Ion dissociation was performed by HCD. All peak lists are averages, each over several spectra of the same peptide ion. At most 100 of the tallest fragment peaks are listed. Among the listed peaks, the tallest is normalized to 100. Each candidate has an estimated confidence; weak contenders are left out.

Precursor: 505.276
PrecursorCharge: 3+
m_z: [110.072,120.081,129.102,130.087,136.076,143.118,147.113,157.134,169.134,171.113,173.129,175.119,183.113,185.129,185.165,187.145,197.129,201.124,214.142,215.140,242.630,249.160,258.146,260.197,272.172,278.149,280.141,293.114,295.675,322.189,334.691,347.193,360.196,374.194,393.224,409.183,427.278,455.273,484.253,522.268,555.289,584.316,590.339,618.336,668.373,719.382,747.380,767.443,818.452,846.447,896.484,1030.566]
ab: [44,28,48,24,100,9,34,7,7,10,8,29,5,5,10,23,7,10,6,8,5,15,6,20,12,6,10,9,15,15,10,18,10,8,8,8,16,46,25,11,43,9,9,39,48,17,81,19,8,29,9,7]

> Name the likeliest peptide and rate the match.
ARGGIYEVLAHAEK
Confidence: 99%
Alternative assignments: none

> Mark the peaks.
imm H = 110.07, y1-H2O = 129.10, y1-NH3 = 130.09, imm Y = 136.08, internal-GI-CO = 143.12, y1 = 147.11, internal-LA-CO = 157.13, internal-GI = 171.11, internal-LA = 185.13, y4^2+ = 242.63, y2-H2O = 258.15, y5^2+ = 278.15, internal-AHA = 280.14, internal-YE = 293.11, internal-LAH = 322.19, y6^2+ = 334.69, y3 = 347.19, b7^2+ = 374.19, internal-LAHA = 393.22, internal-AHAE = 409.18, a5 = 427.28, b5 = 455.27, y4 = 484.25, y5 = 555.29, b11^2+ = 584.32, a6 = 590.34, b6 = 618.34, y6 = 668.37, a7 = 719.38, b7 = 747.38, y7 = 767.44, a8 = 818.45, b8 = 846.45, y8 = 896.48, b10 = 1030.57

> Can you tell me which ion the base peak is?
m/z: 136.076 | Ion: imm Y | Description: the immonium ion of tyrosine